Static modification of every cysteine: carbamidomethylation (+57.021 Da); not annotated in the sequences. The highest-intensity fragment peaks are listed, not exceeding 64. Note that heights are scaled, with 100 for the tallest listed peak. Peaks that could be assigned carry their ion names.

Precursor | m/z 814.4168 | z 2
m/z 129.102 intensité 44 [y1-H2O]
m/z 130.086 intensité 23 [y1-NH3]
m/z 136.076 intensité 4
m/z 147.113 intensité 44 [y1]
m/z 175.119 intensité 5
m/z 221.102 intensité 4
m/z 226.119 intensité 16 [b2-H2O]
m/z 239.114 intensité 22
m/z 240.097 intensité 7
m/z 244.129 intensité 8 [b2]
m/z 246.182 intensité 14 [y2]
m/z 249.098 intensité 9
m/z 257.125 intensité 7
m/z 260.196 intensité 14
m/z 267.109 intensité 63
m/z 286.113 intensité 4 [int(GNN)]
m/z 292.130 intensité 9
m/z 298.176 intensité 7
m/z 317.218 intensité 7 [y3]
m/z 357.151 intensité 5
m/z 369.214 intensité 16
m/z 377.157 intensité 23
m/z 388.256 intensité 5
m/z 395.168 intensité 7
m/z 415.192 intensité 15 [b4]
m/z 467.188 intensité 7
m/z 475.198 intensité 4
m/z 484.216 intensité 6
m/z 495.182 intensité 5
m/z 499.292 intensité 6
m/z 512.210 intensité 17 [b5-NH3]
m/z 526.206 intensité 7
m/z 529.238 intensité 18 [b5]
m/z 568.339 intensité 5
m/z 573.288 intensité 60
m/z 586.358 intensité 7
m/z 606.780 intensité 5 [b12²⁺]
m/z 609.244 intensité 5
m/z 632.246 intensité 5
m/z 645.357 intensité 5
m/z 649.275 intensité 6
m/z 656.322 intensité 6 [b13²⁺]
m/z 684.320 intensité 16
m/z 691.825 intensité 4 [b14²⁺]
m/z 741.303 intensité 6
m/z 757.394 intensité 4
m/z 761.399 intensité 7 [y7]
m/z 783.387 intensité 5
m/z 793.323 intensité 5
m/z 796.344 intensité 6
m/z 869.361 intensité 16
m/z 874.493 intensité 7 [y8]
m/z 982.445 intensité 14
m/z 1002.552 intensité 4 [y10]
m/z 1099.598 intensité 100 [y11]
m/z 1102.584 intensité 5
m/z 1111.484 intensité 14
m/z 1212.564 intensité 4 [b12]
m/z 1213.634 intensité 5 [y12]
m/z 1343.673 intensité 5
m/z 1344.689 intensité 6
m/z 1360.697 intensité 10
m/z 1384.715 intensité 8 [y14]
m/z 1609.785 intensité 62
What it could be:
* DKGNNPGALSEEVAVK: 99%
Mods: none; Chemical formula: C68H114N20O26; Monoisotopic mass: 1626.8213 Da; Intensity explained: 41%; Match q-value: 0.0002; Stretches of unproven order: D1-K2, G3-N4, G7-A8, S10-E12

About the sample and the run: The sample was obtained from Nematostella vectensis. Digestion protease: trypsin. Measured on Q Exactive. Processing: isotope clusters collapsed and converted to charge 1; other peaks left as measured.